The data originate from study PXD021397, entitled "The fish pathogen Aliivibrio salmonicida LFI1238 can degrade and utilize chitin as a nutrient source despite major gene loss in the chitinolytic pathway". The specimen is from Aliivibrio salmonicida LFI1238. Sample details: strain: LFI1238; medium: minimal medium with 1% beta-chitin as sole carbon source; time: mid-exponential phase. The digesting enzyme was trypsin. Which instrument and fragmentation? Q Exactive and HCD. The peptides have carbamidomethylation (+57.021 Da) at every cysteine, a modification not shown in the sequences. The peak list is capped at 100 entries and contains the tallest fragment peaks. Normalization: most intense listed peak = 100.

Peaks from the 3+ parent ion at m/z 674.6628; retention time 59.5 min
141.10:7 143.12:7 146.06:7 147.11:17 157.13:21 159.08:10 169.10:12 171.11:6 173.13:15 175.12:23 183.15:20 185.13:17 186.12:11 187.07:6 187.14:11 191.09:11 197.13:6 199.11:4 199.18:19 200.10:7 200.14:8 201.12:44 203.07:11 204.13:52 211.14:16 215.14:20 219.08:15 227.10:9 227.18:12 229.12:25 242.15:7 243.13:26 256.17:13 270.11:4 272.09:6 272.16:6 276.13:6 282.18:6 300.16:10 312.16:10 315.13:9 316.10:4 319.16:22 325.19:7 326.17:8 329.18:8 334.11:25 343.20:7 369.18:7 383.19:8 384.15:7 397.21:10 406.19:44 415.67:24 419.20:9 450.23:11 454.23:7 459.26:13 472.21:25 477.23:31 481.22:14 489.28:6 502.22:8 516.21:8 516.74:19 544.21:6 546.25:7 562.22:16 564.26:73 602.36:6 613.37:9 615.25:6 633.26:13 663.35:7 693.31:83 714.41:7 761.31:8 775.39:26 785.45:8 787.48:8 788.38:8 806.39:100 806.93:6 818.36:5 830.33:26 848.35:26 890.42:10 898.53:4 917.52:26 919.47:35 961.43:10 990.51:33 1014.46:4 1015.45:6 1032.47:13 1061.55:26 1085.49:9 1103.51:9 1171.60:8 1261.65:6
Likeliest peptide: MSDIDAQSLAAIIESASDGK - 99%
Precursor mass error: +2.1 ppm
Explained intensity: 67%
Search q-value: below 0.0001
Protein: PEP-utilising enzyme (VSAL_I1726, B6EN01)
Stretches of unproven order: M1-S2, I4-D5
Identified fragments: y1 (147.11) | int. LA-CO (157.13) | int. SA (159.08) | int. SL-CO (173.13) | int. LA (185.13) | y2-H2O (186.12) | int. DA (187.07) | a2 (191.09) | int. II-CO (199.18) | int. AQ (200.10) | int. SL (201.12) | int. SD (203.07) | y2 (204.13) | int. IE-CO (215.14) | b2 (219.08) | int. II (227.18) | int. DI (229.12) | int. IE (243.13) | int. LAA (256.17) | int. SLA (272.16) | int. IDA (300.16) | int. DAQ (315.13) | b3-H2O (316.10) | y3 (319.16) | int. QSL (329.18) | b3 (334.11) | int. SLAA (343.20) | y4 (406.19) | y5 (477.23) | b5-H2O (544.21) | y6-H2O (546.25) | b5 (562.22) | y6 (564.26) | b6-H2O (615.25) | b6 (633.26) | y7 (693.31) | b7 (761.31) | y8-H2O (788.38) | y8 (806.39) | b8-H2O (830.33) | b8 (848.35) | y9 (919.47) | b9 (961.43) | y10 (990.51) | b10-H2O (1014.46) | b10 (1032.47) | y11 (1061.55) | b11-H2O (1085.49) | b11 (1103.51)